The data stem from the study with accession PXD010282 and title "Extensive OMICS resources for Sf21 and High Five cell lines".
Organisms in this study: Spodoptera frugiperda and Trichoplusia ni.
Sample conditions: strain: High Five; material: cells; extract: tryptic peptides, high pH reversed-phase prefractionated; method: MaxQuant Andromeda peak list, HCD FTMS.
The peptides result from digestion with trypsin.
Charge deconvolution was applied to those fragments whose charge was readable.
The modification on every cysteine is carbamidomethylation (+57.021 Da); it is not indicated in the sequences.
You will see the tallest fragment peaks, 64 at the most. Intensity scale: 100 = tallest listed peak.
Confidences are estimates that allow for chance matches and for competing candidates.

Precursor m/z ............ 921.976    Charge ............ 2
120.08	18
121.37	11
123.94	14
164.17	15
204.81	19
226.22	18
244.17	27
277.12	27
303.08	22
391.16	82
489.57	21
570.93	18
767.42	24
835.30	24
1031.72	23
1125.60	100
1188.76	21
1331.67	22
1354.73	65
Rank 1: FENVDISSAIAHLMAPK
Confidence: high, 90%
Chemical formula: C82H131N21O25S
Monoisotopic mass: 1841.9346 Da
Share of listed intensity explained: 49%
Bonds covered: 5 of 16
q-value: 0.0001
Source protein: FACT complex subunit (LOC113504542, A0A7E5WQQ8)
Position in protein: 163-179
Observed mass: 1841.937 Da
Ion assignments: 120.08 [imm(F)], 244.17 [y2], 277.12 [b2], 391.16 [b3], 767.42 [y7], 1125.60 [y11]